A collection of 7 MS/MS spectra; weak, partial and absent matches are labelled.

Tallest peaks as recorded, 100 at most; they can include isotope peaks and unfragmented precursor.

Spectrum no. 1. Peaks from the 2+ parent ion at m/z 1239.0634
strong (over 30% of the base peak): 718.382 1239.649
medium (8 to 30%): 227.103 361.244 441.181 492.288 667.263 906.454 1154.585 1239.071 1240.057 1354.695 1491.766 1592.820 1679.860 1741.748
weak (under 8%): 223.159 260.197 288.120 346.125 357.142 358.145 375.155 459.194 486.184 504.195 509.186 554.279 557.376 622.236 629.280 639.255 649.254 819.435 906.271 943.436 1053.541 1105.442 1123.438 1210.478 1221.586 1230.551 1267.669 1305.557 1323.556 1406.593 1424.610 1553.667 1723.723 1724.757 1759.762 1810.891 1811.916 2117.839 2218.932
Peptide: SATDEYMSTHSLTFSTPEMTLK (99%)
Modified residues: none | Theoretical neutral mass: 2476.1138 Da | Mass error: -0.6 ppm | Share of listed intensity explained: 65% | Backbone bonds with an ion: 16 of 21 | Measured neutral mass: 2476.112 Da | Order not fixed by the main ion series: S1-D4, P17-E18, L21-K22
Peak annotations: 227.103: internal PE, 260.197: y2, 288.120: internal ATD, 346.125: internal TDE, 357.142: b4-18, 358.145: internal PEM, 361.244: y3, 375.155: b4, 459.194: internal TPEM, 486.184: b5-18, 492.288: y4, 504.195: b5, 649.254: b6-18, 667.263: b6, 718.382: y6, 819.435: y7, 906.454: y8, 1053.541: y9, 1105.442: b10-18, 1123.438: b10, 1154.585: y10, 1210.478: b11, 1230.551: prec-17^2+, 1239.071: prec^2+, 1267.669: y11, 1305.557: b12-18, 1323.556: b12, 1354.695: y12, 1406.593: b13-18, 1424.610: b13, 1491.766: y13, 1553.667: b14-18, 1592.820: y14, 1679.860: y15, 1741.748: b16-18, 1759.762: b16, 1810.891: y16

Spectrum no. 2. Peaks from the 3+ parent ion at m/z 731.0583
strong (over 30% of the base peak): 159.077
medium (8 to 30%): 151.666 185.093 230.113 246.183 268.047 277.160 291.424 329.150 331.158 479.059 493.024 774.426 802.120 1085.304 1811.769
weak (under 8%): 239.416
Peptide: TGATTEENPKFLKTGDAAIVK (90%)
Modified residues: none | Theoretical neutral mass: 2190.1532 Da | Mass error: -0.1 ppm | Share of listed intensity explained: 56% | Backbone bonds with an ion: 5 of 20 | Measured neutral mass: 2190.153 Da | Order not fixed by the main ion series: T1-G2, T5-K13, T14-I19, V20-K21
Peak annotations: 159.077: b2, 230.113: b3, 246.183: y2, 331.158: b4, 774.426: y8

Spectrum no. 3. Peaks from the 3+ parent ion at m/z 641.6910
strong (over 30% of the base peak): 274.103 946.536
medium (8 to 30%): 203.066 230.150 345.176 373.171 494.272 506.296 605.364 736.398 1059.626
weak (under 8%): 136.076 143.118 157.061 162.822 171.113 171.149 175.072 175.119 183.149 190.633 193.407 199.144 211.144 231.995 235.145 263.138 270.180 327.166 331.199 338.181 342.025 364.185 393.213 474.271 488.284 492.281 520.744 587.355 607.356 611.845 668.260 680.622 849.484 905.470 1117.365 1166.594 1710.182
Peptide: SDAVVYTKIPIEIGVYR (99%)
Modified residues: none | Theoretical neutral mass: 1922.0513 Da | Mass error: -0.1 ppm | Share of listed intensity explained: 87% | Backbone bonds with an ion: 11 of 16 | Measured neutral mass: 1922.051 Da | Order not fixed by the main ion series: S1-D2, V5-K8, G14-V15
Peak annotations: 136.076: Imm-Y, 143.118: internal AV-28, 171.113: internal AV, 171.149: internal VV-28, 175.072: a2, 175.119: y1, 183.149: internal IP-28, 199.144: internal VV, 203.066: b2, 211.144: internal IP, 230.150: internal TK, 235.145: internal VY-28, 263.138: internal VY, 270.180: internal AVV, 274.103: b3, 338.181: y2, 345.176: a4, 364.185: internal VYT, 373.171: b4, 393.213: internal YTK, 492.281: internal VYTK, 494.272: y4, 506.296: internal YTKI, 607.356: y5, 736.398: y6, 849.484: y7, 946.536: y8, 1059.626: y9

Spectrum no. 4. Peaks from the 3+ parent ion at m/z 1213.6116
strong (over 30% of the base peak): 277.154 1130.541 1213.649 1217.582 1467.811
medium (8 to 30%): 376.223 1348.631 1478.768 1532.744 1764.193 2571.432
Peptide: YLVLDGWIKENFPEIFAAALMSPAEEDRQSAK (60%)
Measured neutral mass: 3637.813 Da
Peak annotations: 277.154: b2, 376.223: b3, 1130.541: y10, 1217.582: y11, 1348.631: y12, 1478.768: b12, 1532.744: y14

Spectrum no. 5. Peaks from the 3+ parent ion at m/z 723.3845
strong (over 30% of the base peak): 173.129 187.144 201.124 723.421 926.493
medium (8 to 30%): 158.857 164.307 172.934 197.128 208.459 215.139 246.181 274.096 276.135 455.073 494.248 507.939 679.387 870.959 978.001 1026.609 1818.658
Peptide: LTVDHLQGYSKEYFQLVK (60%)
Measured neutral mass: 2167.132 Da
Peak annotations: 187.144: a2, 197.128: b2-18, 215.139: b2, 246.181: y2, 679.387: b6, 926.493: y7

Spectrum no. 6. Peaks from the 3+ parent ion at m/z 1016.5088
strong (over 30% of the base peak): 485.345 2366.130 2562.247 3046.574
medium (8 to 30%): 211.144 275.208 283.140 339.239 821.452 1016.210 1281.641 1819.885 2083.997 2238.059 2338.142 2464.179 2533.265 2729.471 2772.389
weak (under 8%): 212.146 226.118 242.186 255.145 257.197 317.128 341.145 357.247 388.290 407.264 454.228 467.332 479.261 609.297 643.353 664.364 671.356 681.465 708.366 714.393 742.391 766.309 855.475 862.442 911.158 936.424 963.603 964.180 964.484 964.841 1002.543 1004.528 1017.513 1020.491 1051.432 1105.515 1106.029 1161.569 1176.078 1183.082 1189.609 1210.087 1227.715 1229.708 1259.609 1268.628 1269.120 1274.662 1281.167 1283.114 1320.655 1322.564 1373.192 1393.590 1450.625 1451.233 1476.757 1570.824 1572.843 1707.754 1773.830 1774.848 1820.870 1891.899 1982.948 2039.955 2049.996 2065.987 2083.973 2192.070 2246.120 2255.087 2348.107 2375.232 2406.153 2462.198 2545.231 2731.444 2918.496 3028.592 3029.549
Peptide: HADATIVIPQDLPLLGAGDVDGIC(cam)SAASDR (90%)
Modified residues: carbamidomethylation on C24 | Theoretical neutral mass: 3046.5030 Da | Mass error: +0.5 ppm | Share of listed intensity explained: 5% | Backbone bonds with an ion: 11 of 29 | Measured neutral mass: 3046.505 Da | Order not fixed by the main ion series: H1-I6, P9-D11, P13-L15, G18-V20, G22-I23, C24-R30
Peak annotations: 609.297: b6, 708.366: b7, 766.309: y7, 821.452: b8, 936.424: y9, 1051.432: y10, 1105.515: y22-17^2+, 1161.569: b11, 1274.662: b12, 1322.564: y13, 1393.590: y14, 1450.625: y15, 1773.830: y18, 1774.848: y18 13C

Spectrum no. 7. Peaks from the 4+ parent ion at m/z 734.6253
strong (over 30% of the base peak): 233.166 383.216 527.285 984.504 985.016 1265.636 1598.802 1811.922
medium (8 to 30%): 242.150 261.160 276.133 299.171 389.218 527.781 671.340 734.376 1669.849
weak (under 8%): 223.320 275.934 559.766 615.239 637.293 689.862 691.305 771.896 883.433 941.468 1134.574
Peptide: IFQVDDHIGVAAAGYIPDARTQVDHAR (90%)
Modified residues: none | Theoretical neutral mass: 2934.4737 Da | Mass error: -0.5 ppm | Share of listed intensity explained: 81% | Backbone bonds with an ion: 11 of 26 | Measured neutral mass: 2934.472 Da | Order not fixed by the main ion series: V4-I8, G9-V10, G14-Y15, P17-D18, A19-D24, H25-R27
Peak annotations: 233.166: a2, 242.150: internal VAA, 261.160: b2, 276.133: internal FQ, 299.171: internal GVAA, 383.216: y3, 389.218: b3, 527.285: y9^2+, 689.862: y12^2+, 941.468: y26^3+, 984.504: y19^2+, 1265.636: y11, 1598.802: y14, 1669.849: y15, 1811.922: y17

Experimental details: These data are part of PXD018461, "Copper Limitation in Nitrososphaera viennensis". Derived from Nitrososphaera viennensis EN76. The study examines how the soil ammonia-oxidizing archaeon Nitrososphaera viennensis responds to copper limitation induced by the chelator TETA. Transcriptomics compared copper-limited and copper-replete cultures. Proteomics covered only two copper-limited cultures harvested on day 13, with no control proteomes. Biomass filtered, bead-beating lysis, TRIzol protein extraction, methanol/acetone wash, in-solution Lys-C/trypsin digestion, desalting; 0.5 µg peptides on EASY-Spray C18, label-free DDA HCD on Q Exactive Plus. Protease used: trypsin. The mass spectrometer used for acquisition was Q Exactive Plus. Processing: isotope clusters collapsed and converted to charge 1; other peaks left as measured.